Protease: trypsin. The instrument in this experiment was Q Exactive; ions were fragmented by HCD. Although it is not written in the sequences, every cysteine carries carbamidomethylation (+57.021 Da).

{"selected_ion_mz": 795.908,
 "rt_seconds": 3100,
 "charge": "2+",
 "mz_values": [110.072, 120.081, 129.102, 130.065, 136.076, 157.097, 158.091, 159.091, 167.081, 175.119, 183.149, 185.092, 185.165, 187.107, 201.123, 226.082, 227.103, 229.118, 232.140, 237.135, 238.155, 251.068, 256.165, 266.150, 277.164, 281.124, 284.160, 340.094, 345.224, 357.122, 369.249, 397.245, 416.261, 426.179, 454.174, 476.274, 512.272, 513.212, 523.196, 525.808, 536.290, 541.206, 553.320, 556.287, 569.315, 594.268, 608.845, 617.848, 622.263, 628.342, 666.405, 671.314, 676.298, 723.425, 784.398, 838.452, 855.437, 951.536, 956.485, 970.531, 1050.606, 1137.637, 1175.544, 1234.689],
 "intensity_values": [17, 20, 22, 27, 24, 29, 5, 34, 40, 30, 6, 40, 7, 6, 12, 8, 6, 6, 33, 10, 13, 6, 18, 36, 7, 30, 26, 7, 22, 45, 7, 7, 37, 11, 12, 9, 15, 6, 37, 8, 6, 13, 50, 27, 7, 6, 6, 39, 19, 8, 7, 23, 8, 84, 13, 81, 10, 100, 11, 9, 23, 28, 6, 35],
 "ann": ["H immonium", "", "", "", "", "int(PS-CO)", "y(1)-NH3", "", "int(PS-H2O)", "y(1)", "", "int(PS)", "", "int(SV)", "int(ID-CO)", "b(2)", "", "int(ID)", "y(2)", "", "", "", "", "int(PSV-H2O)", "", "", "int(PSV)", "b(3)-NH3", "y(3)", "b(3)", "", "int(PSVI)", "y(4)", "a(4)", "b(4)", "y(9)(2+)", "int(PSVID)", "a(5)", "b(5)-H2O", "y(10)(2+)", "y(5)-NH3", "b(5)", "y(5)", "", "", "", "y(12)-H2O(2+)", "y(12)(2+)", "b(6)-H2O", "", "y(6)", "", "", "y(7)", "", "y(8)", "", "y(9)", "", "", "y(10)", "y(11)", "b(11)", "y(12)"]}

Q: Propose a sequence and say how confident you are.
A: [-17.0265]-QNMPSVIDGIHALGR
Est. probability: 99%

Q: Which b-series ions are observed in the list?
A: b2, b3, b4, b5 and b11.

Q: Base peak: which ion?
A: m/z 951.536 corresponds to y(9), i.e. the last 9 residues (IDGIHALGR), charge 1+.

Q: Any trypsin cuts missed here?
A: Missed sites: 0.

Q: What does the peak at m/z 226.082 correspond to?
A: The signal at m/z 226.082 is annotated b(2): the first 2 residues (QN), charge 1+.